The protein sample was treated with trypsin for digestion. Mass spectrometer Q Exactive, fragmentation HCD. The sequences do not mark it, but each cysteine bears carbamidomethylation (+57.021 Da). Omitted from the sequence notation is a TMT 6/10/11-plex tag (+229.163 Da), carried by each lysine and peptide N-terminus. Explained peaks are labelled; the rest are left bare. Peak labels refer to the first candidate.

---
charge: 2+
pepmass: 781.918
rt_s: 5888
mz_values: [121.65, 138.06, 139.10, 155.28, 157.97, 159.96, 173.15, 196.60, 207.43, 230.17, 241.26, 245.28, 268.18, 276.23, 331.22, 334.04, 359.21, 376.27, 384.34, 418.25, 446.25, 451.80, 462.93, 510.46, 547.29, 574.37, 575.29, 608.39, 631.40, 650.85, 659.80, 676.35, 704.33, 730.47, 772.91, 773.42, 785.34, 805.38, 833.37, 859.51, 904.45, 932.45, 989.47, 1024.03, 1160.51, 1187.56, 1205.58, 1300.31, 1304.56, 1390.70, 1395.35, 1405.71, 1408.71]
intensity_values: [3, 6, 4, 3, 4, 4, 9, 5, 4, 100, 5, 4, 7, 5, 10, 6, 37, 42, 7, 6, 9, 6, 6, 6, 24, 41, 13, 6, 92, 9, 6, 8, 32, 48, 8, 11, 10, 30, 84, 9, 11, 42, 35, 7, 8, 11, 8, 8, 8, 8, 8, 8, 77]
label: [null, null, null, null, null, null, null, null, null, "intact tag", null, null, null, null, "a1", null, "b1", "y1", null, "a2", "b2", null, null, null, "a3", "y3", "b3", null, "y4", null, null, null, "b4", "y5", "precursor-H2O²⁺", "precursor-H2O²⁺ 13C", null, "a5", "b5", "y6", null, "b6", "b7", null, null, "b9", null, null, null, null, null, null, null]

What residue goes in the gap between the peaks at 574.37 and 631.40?
The distance between the peaks is 57.03, which fits the residue mass of glycine (G), 57.02.

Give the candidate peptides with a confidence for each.
- ESEEEVGPTK | 99%

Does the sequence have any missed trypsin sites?
Zero missed sites.

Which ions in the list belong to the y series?
y1, y3, y4, y5 and y6.

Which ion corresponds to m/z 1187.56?
What appears at m/z 1187.56 is b9, namely the first 9 residues (ESEEEVGPT), charge 1+.

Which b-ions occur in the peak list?
b1, b2, b3, b4, b5, b6, b7 and b9.